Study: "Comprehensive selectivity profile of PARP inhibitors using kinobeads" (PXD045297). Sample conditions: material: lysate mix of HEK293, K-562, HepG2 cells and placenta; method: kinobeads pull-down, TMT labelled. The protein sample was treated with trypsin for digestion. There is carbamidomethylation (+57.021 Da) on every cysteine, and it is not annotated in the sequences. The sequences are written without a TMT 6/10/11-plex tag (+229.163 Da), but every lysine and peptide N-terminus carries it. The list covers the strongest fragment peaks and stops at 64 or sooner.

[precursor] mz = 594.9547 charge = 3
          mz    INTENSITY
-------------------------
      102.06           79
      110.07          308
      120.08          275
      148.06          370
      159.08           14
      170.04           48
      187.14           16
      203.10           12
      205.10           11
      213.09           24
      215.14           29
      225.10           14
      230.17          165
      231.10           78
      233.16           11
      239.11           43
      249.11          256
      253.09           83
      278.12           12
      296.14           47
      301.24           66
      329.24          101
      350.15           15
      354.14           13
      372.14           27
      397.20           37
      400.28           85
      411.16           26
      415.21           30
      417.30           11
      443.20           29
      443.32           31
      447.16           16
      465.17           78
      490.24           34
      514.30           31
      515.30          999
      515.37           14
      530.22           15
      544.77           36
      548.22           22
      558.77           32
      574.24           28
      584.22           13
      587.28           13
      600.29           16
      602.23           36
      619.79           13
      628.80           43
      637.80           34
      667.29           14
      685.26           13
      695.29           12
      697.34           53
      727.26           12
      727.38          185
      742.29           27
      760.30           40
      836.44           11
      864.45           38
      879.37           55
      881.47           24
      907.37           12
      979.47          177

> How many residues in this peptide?
14 residues.

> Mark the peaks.
y_1 = 148.06, y_2 = 249.11, b_1 = 329.24, b_2 = 400.28, b_3 = 515.30, b_5 = 727.38, b_6 = 864.45, b_7 = 979.47, b_7²⁺ = 490.24, b_8²⁺ = 558.77, b_10²⁺ = 637.80, y_2-H2O = 231.10, b_9-H2O²⁺ = 600.29, b_10-H2O²⁺ = 628.80, a_1 = 301.24, internal-TG = 159.08, internal-LT-CO = 187.14, internal-GF = 205.10, internal-DP = 213.09, internal-LT = 215.14, internal-DH-CO = 225.10, internal-HT = 239.11, internal-DH = 253.09, internal-HTG-H2O = 278.12, internal-HTG = 296.14, internal-PDH = 350.15, internal-DHT = 354.14, internal-DHTG = 411.16, internal-HTGF = 443.20, internal-DPDH = 465.17, internal-PDHDH = 602.23, imm. E = 102.06, imm. H = 110.07, imm. F = 120.08, intact tag = 230.17

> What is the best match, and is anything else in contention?
VADPDHDHTGFLTE
Match confidence: 0.99

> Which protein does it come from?
Mitogen-activated protein kinase 1 (MAPK1, P28482), residues 173 to 186.

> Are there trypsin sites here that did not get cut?
No site was missed.